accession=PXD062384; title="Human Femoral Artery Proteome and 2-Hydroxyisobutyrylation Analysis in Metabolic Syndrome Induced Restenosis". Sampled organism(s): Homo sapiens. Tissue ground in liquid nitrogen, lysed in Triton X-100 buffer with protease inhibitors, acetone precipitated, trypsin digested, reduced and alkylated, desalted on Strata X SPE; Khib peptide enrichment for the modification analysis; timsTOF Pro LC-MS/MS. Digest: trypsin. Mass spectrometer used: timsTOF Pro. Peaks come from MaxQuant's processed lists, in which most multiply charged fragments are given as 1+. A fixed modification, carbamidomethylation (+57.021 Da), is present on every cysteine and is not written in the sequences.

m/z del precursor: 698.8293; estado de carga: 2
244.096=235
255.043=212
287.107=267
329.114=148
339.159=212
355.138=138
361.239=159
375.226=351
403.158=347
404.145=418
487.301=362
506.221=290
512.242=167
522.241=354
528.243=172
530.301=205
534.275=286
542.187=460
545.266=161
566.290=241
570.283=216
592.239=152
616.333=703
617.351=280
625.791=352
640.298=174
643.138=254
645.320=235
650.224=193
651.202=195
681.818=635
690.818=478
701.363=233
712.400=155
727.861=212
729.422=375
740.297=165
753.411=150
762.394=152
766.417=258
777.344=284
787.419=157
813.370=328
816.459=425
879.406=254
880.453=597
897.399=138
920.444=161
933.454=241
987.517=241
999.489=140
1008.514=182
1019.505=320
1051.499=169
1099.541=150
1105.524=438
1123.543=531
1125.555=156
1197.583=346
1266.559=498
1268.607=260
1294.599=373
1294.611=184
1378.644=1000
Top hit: QYECSLEQALR
Confidence: 99%
Calculated monoisotopic mass: 1395.6453 Da | Precursor mass error: -0.9 ppm | From protein: Protein phosphatase Slingshot homolog 3 (SSH3, Q8TE77) | Position in protein: 431-441 | Taxon: Homo sapiens | Neutral mass: 1395.644 Da | Order not shown by the fragments: E3-C4, Q8-R11
Identified fragments: 616.333 = y5+, 1105.524 = y9+, 816.459 = y7+, 404.145 = b3-NH3+, 729.422 = y6+, 487.301 = y4+, 625.791 = y10-H2O++, 403.158 = b3-H2O+, 1268.607 = y10+, 651.202 = b5-NH3+, 650.224 = b5-H2O+, 712.400 = y6-NH3+